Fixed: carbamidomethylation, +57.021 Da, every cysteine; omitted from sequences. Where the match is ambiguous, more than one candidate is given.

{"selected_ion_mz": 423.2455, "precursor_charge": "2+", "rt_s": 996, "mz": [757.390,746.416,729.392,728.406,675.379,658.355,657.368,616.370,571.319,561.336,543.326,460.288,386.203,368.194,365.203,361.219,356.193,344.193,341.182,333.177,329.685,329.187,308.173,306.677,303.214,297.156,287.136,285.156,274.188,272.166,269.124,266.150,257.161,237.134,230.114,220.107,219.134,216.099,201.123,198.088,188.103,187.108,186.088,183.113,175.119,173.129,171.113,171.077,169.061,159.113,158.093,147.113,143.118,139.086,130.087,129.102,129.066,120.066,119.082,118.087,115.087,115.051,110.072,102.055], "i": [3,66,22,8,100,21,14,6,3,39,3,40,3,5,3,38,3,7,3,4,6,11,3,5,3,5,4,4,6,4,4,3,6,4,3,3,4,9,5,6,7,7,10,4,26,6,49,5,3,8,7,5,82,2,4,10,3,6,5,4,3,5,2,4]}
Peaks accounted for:
175.12,y1+
274.19,y2+
361.22,y3+
460.29,y4+
561.34,y5+
675.38,y6+
746.42,y7+
171.11,b2+
285.16,b3+
386.20,b4+
158.09,y1-NH3+
344.19,y3-NH3+
543.33,y5-H2O+
272.17,y5-H2O++
657.37,y6-H2O+
658.36,y6-NH3+
329.19,y6-H2O++
728.41,y7-H2O+
729.39,y7-NH3+
368.19,b4-H2O+
143.12,a2+
257.16,a3+
159.11,internal-VS-CO
173.13,internal-TV-CO
183.11,internal-TV-H2O
186.09,internal-AN
187.11,internal-VS
188.10,internal-NT-CO
198.09,internal-NT-H2O
201.12,internal-TV
216.10,internal-NT
269.12,internal-ANT-H2O
287.14,internal-ANT
Top candidate: VANTVSVR
Est. probability: 0.99
Modified residues: none
Elemental formula: C35H64N12O12
Mass error: -0.3 ppm
Bonds covered: 7 of 7
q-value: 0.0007
Protein: Uncharacterized protein (D9Q98_006435, A0A9D4TKD1)
Position in protein: 77-84
Measured neutral mass: 844.476 Da

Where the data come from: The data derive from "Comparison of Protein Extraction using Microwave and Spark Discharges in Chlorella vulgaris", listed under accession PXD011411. This sample is of Chlorella vulgaris origin. Conditions of this sample: material: whole cells; treatment: spark discharge; extract: pellet; time: directly processed. Enzymatic digestion was performed using trypsin. Instrument: Q Exactive, HCD.